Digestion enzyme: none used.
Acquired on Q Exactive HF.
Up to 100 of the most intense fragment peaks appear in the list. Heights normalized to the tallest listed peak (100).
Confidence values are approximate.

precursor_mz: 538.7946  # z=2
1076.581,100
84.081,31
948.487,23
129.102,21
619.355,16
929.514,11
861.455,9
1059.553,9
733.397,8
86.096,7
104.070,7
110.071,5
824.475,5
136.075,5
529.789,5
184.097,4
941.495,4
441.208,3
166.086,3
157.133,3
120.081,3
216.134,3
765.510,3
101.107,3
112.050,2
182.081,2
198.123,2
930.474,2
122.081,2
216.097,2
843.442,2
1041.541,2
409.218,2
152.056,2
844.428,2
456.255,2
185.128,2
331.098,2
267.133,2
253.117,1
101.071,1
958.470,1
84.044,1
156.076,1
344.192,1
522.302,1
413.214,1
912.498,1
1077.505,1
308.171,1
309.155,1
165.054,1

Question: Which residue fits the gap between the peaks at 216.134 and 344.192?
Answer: The gap comes to 128.058. The residue that fits is glutamine (Q), residue mass 128.059.

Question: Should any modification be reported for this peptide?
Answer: No modifications to list.

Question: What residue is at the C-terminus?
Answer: F, that is, phenylalanine.

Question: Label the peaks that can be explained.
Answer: 166.09 is y1 +F, 253.12 is y2 +S, 409.22 is y3 +R, 522.30 is y4 +L, 619.36 is y5 +P, 733.40 is y6 +N, 861.46 is y7 +Q, 948.49 is y8 +S, 216.13 is b2 +KS, 344.19 is b3 +Q, 824.48 is b7, 456.26 is b8++ +S, 843.44 is y7-H2O, 844.43 is y7-NH3, 930.47 is y8-H2O, 198.12 is b2-H2O, 441.21 is b4-NH3, 101.11 is a1, 529.79 is p-H2O++, 1076.58 is p, 84.04 is Imm-Q-NH3, 84.08 is Imm-K-NH3, 86.10 is Imm-L/I, 101.07 is Imm-Q, 120.08 is Imm-F

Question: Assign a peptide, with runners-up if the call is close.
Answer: KSQNPLRSF 0.99

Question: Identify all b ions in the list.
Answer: b2, b3, b7 and b8.

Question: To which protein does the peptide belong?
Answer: Probable ATP-dependent RNA helicase DDX56 (DDX56, Q9NY93, Homo sapiens), residues 525 to 533.

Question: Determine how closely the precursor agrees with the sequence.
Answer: From the calculated m/z, 538.7960, an error of -2.6 ppm follows.

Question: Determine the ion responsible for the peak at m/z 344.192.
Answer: m/z 344.192 is assigned as b3, that is, the first 3 residues (KSQ), charge 1+.